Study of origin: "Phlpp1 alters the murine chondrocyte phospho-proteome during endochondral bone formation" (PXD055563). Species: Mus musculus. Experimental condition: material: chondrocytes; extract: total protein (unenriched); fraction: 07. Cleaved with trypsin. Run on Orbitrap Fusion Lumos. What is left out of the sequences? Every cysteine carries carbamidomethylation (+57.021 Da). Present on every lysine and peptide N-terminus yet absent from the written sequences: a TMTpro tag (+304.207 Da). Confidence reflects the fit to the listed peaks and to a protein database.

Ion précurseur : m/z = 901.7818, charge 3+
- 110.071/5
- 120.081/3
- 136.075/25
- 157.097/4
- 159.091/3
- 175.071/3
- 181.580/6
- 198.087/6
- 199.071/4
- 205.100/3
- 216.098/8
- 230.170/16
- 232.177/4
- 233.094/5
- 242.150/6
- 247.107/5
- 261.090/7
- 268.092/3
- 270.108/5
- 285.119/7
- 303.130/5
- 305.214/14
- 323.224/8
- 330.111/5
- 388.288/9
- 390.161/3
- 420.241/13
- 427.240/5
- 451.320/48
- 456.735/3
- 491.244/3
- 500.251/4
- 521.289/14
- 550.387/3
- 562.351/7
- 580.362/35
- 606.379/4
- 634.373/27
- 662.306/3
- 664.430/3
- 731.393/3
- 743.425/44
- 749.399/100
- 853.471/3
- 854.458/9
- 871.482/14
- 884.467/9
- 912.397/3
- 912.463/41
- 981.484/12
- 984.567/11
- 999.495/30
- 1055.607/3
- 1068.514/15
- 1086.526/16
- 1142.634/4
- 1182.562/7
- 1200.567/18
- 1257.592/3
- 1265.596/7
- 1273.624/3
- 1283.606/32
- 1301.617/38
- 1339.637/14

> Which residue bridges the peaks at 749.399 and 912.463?
gap=163.064; residue=tyrosine (Y); residue mass=163.063

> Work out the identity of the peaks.
- imm Y, 136.08
- int(SS), 175.07
- int(NT-18), 198.09
- int(TM-28), 205.10
- int(NT), 216.10
- int(TM), 233.09
- int(LQ), 242.15
- int(ME), 261.09
- int(SNT-18), 285.12
- int(SNT), 303.13
- tag ion, 305.21
- int(SSNT), 390.16
- b1, 420.24
- y4-18(2+), 427.24
- y1, 451.32
- b2, 521.29
- y2-18, 562.35
- y2, 580.36
- a3, 606.38
- b3, 634.37
- b4-18, 731.39
- y3, 743.43
- b4, 749.40
- y4-18, 853.47
- y4-17, 854.46
- y4, 871.48
- a5, 884.47
- b5, 912.46
- b6-18, 981.48
- y5, 984.57
- b6, 999.50
- y6, 1055.61
- b7-18, 1068.51
- b7, 1086.53
- y7, 1142.63
- b8-18, 1182.56
- b8, 1200.57
- a9, 1273.62
- b9-18, 1283.61
- b9, 1301.62

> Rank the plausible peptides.
DTLDYSSNTMESALQYEK (confidence 0.99)

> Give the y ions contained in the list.
y1, y2, y3, y4, y5, y6 and y7.